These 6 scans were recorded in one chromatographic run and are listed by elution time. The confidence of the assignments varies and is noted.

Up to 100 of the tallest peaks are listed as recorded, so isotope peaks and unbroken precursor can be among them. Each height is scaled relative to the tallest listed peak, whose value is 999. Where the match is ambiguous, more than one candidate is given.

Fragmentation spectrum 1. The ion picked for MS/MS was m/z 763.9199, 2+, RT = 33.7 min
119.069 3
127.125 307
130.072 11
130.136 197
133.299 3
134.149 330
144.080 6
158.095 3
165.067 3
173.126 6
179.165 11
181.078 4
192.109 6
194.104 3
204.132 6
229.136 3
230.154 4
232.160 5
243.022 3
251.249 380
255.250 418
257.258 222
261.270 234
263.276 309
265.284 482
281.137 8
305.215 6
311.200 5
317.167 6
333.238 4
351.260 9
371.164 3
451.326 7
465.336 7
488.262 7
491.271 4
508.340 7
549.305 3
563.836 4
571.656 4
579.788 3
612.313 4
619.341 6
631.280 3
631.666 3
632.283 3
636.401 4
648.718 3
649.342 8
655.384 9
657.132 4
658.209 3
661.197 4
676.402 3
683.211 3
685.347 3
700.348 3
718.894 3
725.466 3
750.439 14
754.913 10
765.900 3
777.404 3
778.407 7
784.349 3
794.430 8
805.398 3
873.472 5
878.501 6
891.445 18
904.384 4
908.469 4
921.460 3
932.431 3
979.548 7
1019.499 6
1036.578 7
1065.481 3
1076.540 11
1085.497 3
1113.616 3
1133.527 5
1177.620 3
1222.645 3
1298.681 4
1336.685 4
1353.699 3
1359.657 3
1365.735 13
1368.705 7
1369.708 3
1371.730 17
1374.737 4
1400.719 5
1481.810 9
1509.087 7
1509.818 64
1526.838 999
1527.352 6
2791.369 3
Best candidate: [+304.2071]-GEGTQNQGK[+304.2071] (90%)
Identified fragments: 1526.838 precursor+; 134.149 tag reporter; 127.125 tag reporter; 130.136 tag reporter; 891.445 b6+; 750.439 y4+; 1076.540 b8+; 754.913 precursor-H2O++; 649.342 b4+; 451.326 y1+; 508.340 y2+; 1036.578 y7+; 979.548 y6+; 878.501 y5+; 1019.499 b7+; 305.215 cleaved tag; 491.271 b2+; 636.401 y3+; 777.404 b5+

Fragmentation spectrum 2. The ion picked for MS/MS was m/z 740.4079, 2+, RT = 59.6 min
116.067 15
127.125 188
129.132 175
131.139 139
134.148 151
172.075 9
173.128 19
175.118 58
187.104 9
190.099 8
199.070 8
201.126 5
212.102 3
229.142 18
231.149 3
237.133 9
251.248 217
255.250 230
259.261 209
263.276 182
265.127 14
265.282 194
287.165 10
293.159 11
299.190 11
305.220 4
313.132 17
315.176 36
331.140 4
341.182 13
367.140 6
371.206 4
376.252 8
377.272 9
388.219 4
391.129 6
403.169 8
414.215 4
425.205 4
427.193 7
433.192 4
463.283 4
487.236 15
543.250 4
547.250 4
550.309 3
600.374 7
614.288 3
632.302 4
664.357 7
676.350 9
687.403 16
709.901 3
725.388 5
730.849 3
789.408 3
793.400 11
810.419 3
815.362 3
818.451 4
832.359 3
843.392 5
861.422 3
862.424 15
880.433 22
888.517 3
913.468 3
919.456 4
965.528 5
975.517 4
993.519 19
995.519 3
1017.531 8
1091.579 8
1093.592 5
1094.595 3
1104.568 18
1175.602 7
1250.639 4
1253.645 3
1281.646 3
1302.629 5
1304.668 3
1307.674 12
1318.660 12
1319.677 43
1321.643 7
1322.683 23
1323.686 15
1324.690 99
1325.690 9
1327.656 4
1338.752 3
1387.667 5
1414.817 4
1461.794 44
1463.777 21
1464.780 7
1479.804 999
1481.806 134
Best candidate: [+304.2071]-ASSNESLVVNR (90%)
Identified fragments: 1479.804 precursor+; 127.125 tag reporter; 129.132 tag reporter; 134.148 tag reporter; 131.139 tag reporter; 175.118 y1+; 880.433 b6+; 993.519 b7+; 1104.568 y10+; 687.403 y6+; 862.424 b6-H2O+; 793.400 b5+; 1017.531 y9+; 376.252 b1+; 600.374 y5+; 664.357 b4+; 965.528 a7+; 463.283 b2+; 371.206 y3-NH3+; 975.517 b7-H2O+; 550.309 b3+; 913.468 y8-NH3+

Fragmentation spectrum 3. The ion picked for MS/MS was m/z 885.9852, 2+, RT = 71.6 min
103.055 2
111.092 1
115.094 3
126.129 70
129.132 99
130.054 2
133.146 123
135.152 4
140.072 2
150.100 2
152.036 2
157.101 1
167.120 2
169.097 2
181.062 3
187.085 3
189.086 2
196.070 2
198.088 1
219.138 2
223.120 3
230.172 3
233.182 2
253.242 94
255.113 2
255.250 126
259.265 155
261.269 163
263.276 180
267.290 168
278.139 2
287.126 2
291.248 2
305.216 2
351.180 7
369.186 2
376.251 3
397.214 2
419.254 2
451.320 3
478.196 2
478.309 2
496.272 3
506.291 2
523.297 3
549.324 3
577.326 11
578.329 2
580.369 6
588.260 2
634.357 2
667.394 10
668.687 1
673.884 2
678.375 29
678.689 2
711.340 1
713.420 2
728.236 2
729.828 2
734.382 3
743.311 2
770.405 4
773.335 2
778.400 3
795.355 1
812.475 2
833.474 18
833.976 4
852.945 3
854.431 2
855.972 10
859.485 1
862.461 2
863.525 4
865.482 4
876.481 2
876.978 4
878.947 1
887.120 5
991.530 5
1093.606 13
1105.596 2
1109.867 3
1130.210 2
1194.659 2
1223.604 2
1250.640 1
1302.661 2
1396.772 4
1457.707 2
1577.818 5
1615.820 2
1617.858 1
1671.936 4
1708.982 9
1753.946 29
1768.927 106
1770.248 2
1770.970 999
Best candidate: [+304.2071]-NSATPSELSEK[+304.2071] (60%)
Identified fragments: 1770.970 precursor+; 133.146 tag reporter; 129.132 tag reporter; 126.129 tag reporter; 678.375 b4+; 1093.606 y7+; 577.326 b3+; 667.394 y3+; 580.369 y2+; 876.978 precursor-H2O++; 135.152 tag reporter; 451.320 y1+; 549.324 a3+; 1194.659 y8+; 1302.661 b10-H2O+; 862.461 b6+; 305.216 cleaved tag; 578.329 b3+ iso1; 419.254 b1+; 506.291 b2+

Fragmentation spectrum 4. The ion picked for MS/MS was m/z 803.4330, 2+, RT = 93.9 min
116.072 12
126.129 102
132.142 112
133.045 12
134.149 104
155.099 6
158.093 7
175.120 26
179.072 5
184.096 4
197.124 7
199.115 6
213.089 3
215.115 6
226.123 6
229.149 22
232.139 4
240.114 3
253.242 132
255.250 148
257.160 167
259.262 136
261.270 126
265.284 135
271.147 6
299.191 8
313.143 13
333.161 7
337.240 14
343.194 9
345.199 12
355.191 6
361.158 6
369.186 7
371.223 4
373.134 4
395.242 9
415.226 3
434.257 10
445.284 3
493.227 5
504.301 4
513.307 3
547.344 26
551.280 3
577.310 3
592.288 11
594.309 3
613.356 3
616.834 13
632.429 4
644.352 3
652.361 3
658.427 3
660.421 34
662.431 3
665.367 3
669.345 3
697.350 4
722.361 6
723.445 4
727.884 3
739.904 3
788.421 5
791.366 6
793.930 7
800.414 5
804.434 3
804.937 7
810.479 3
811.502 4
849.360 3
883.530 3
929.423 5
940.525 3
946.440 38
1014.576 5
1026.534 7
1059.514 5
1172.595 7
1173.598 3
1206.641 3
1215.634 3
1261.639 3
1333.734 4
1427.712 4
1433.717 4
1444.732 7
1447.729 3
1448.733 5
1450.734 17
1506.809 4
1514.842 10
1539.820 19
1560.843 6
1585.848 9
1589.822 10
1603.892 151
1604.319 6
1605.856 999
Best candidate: [+304.2071]-ELLPQEC[+57.0215]SIGR (90%)
Identified fragments: 1605.856 precursor+; 132.142 tag reporter; 134.149 tag reporter; 126.129 tag reporter; 946.440 y8+; 660.421 b3+; 175.120 y1+; 547.344 b2+; 592.288 y5+; 434.257 b1+; 1172.595 y10+; 158.093 y1-NH3+; 215.115 y2-NH3+; 1014.576 b6+; 1059.514 y9+; 929.423 y8-NH3+; 232.139 y2+; 632.429 a3+; 1261.639 b8+; 415.226 y4-NH3+; 1173.598 y10+ iso1

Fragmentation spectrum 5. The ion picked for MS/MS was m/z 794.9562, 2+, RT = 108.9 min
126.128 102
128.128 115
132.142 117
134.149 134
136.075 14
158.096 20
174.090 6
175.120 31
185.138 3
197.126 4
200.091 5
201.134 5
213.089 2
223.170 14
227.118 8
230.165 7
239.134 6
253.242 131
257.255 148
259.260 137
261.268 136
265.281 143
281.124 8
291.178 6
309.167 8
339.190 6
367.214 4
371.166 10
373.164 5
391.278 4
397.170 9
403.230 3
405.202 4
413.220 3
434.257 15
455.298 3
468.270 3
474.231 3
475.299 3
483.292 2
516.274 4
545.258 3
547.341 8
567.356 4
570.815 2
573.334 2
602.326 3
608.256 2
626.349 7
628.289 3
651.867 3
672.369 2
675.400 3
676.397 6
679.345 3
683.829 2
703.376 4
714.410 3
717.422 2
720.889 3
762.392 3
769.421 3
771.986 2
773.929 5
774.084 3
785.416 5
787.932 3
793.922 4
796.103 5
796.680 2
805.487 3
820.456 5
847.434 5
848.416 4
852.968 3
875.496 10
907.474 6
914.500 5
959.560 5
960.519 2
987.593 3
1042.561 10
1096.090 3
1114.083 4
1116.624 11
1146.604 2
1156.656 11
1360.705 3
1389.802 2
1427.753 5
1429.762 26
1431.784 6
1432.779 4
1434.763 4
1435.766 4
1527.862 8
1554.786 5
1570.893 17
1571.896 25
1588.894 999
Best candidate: [+304.2071]-ELQQALEGQLR (90%)
Identified fragments: 1588.894 precursor+; 134.149 tag reporter; 132.142 tag reporter; 128.128 tag reporter; 126.128 tag reporter; 175.120 y1+; 434.257 b1+; 1116.624 b7+; 1042.561 y9+; 547.341 b2+; 914.500 y8+; 769.421 y7-NH3+; 602.326 y5+; 675.400 b3+; 987.593 b6+

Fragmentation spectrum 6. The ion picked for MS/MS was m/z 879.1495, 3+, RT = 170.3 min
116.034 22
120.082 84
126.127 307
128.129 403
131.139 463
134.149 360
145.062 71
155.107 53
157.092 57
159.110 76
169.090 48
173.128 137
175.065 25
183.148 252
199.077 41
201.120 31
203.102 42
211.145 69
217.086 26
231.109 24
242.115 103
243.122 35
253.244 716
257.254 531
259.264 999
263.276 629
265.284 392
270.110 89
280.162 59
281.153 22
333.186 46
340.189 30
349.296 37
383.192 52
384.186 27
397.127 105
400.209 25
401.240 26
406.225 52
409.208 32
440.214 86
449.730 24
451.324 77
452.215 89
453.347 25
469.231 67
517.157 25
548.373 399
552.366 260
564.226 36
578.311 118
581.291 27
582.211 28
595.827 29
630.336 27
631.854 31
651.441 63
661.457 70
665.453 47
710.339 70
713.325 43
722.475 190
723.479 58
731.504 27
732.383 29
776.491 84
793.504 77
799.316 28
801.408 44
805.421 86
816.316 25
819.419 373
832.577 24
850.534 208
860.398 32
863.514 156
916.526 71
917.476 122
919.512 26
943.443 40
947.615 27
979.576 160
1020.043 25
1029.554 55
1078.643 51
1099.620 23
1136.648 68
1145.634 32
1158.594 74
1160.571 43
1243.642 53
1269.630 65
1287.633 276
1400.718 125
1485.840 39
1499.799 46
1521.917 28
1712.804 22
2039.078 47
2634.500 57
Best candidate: [+304.2071]-DASPGSPLEELVSSVSDLPK[+304.2071] (99%)
Identified fragments: 131.139 tag reporter; 128.129 tag reporter; 548.373 y2+; 819.419 b6+; 134.149 tag reporter; 126.127 tag reporter; 1287.633 b10+; 863.514 y5+; 1400.718 b11+; 578.311 b3+; 242.115 internal-SPG; 776.491 y4+; 451.324 y1+; 1158.594 b9+; 661.457 y3+; 1136.648 y8+; 469.231 internal-PLEE; 1269.630 b10-H2O+; 1029.554 b8+; 1499.799 b12+; 801.408 b6-H2O+; 340.189 internal-PLE; 732.383 b5+; 581.291 internal-PGSPLE

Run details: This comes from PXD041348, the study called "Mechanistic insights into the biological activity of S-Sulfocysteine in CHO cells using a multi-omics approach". The sample originates from Cricetulus griseus. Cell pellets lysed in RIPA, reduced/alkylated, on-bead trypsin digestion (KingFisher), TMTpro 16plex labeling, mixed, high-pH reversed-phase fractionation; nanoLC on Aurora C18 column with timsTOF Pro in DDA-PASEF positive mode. Sample details: run type: fraction series; strain: CHO-K1 GS; material: cells; extract: tryptic peptides, high pH reversed-phase fraction; fraction: fraction 2. Proteins were subjected to digestion with trypsin. Spectra from timsTOF Pro.